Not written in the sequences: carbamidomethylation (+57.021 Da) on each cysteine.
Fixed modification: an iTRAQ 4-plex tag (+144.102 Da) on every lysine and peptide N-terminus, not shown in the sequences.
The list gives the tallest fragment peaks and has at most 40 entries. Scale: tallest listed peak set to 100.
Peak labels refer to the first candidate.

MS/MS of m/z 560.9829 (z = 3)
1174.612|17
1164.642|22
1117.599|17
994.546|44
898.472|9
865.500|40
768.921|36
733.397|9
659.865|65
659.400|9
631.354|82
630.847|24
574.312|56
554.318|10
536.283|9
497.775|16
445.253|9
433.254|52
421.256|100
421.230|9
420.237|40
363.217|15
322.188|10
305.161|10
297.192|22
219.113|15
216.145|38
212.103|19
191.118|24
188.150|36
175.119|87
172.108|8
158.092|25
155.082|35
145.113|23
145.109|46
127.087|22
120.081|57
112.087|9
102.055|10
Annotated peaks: 102.06 [Imm-E] | 112.09 [Imm-R-NH3] | 120.08 [Imm-F] | 127.09 [internal GP-CO] | 145.11 [tag ion] | 155.08 [internal GP] | 158.09 [y1-NH3+] | 175.12 [y1+] | 188.15 [a1+] | 212.10 [internal GPG] | 216.15 [b1+] | 305.16 [y2-NH3+] | 322.19 [y2+] | 363.22 [b2+] | 420.24 [b3+] | 421.26 [y3+] | 433.25 [y6++] | 445.25 [internal GKD] | 497.78 [y7++] | 536.28 [y4+] | 554.32 [y8++] | 574.31 [b5+] | 630.85 [b10++] | 631.35 [y10++] | 659.87 [y11++] | 733.40 [y12++] | 865.50 [y6+] | 994.55 [y7+] | 1164.64 [y9+]
Sequence: AFGPGIEGKDVFR - 0.99
Precursor mass error: +1.8 ppm
Bonds covered: 11 of 12
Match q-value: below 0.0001
Protein match: Filamin-B (Flnb, Q80X90)
Order taken from the database: G8-K9

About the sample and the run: Organism: Mus musculus. The sample: material: primary astrocytes; extract: singly phosphorylated peptides; fraction: 2. The protease used was trypsin. Instrument = Q Exactive.